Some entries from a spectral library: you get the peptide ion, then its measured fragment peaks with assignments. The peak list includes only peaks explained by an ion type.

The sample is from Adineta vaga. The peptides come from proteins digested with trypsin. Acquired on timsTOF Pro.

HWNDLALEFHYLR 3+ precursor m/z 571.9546
229.1173 8 internal-DL
271.1812 6 y2-NH3
296.1510 16 a2
324.1470 21 b2
343.1634 11 internal-NDL
414.1977 7 internal-NDLA
416.1591 5 internal-WND
432.7195 5 y6^2+
434.2409 7 y3-NH3
438.1898 10 b3
448.1996 7 internal-FHY
451.2661 54 y3
553.2147 85 b4
565.9612 5 precursor-H2O^3+
581.3279 16 y9^2+
588.3273 98 y4
638.3063 16 a5
638.8409 5 y10^2+
649.2717 4 b5-NH3
666.2985 38 b5
709.3419 5 a6
718.3655 16 y5-NH3
735.3947 100 y5
737.3355 80 b6
788.8928 7 y12^2+
832.4036 11 b7-H2O
833.3939 5 b7-NH3
846.4261 19 y6-H2O
850.4264 20 b7
864.4374 81 y6
977.5135 27 y7
979.4677 31 b8
1048.5704 8 y8
1109.5146 5 b9-NH3
1713.8562 65 precursor
Probability: 0.99

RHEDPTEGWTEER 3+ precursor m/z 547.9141
269.6232 4 b4^2+
294.1652 11 b2
318.1504 6 b5^2+
352.1590 6 y5-NH3^2+
423.2101 10 b3
433.2026 20 y3
517.2275 6 y4-NH3
520.2266 4 b4-H2O
521.2047 7 b4-NH3
534.2546 56 y4
538.2368 100 b4
552.7535 6 y9^2+
554.7448 7 b9^2+
635.2925 8 b5
702.3274 4 y5-H2O
718.3280 35 b6-H2O
720.3313 27 y5
736.3394 11 b6
777.3518 72 y6
847.3739 11 b7-H2O
865.3718 7 b7
888.3914 13 y7-H2O
906.3957 34 y7
922.4042 38 b8
1007.4428 9 y8
1086.4785 9 y9-H2O
1104.4913 5 y9
Probability: 0.99

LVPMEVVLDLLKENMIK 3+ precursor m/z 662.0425
261.0910 2 internal-ME
358.1422 7 internal-PME
360.1597 2 internal-MEV
438.2543 1 y7^2+
457.2097 6 internal-VPME
494.7975 3 y8^2+
505.2801 1 y4
556.2787 9 internal-PMEVV
570.3005 1 b5
608.8591 2 y10^2+
616.3187 3 y5-H2O
624.3535 2 y16^3+
634.3275 4 y5
658.3905 5 y11^2+
669.3685 2 b6
762.4208 10 y6
875.5059 6 y7
988.5799 3 y8
1103.6085 8 y9
1216.6943 5 y10
1315.7622 2 y11
1414.8369 9 y12
1543.8777 21 y13
1674.9191 17 y14
1753.9391 3 y15-H2O
1771.9736 100 y15
Probability: 0.99